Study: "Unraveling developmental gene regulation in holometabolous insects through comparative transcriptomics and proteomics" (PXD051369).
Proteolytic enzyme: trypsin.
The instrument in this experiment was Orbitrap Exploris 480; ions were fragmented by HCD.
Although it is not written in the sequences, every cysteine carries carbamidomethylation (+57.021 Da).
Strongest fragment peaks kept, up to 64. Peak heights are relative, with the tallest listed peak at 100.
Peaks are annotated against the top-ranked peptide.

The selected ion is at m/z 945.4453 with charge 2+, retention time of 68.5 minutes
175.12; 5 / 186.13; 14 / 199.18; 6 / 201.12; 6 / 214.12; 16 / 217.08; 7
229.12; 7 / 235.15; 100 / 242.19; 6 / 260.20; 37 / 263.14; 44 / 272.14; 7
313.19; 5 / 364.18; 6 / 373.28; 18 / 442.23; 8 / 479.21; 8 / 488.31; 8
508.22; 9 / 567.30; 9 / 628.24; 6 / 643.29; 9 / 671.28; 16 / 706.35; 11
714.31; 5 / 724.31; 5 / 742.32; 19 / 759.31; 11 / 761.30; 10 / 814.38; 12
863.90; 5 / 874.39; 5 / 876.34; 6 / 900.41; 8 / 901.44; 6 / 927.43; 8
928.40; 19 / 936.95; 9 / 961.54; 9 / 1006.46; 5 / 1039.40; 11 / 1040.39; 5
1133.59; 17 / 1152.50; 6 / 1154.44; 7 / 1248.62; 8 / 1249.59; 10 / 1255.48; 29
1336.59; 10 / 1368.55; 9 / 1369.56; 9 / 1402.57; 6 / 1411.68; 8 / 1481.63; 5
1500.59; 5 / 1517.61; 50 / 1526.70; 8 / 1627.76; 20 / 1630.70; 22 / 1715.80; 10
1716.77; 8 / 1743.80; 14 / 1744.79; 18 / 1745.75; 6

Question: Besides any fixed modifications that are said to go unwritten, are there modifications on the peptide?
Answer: No, nothing to report.

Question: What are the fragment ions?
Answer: y2 +LK (260.20), y3 +L (373.28), y4 +D (488.31), y8 (961.54), y10 +GD (1133.59), y10^2+ (567.30), y11 +D (1248.62), y12 +Y (1411.68), y12^2+ (706.35), y13 +D (1526.70), y14 +T (1627.76), y14^2+ (814.38), y15^2+ +V (863.90), b2 +YV (263.14), b3 +T (364.18), b4 +D (479.21), b12 (1402.57), b13 +D (1517.61), b13^2+ (759.31), b14 +L (1630.70), b15 +L (1743.80), y2-H2O (242.19), b13-NH3 (1500.59), a2 (235.15), a15 (1715.80), parent-NH3^2+ (936.95), int. VT (201.12), int. TD (217.08), int. DL (229.12), int. DR (272.14)

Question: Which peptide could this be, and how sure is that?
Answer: YVTDYDGDRSTEDLLK
Confidence in the match: firm, 99%

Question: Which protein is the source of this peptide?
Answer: Thioredoxin domain-containing protein (A0A8R2DM14), residues 617 to 632 (other genes whose proteins hold it: 1).

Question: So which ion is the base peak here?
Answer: Ion a2 is the peak at m/z 235.15: the first 2 residues (YV), charge 1+, minus CO.

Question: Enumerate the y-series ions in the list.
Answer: y2, y3, y4, y8, y10, y11, y12, y13, y14 and y15.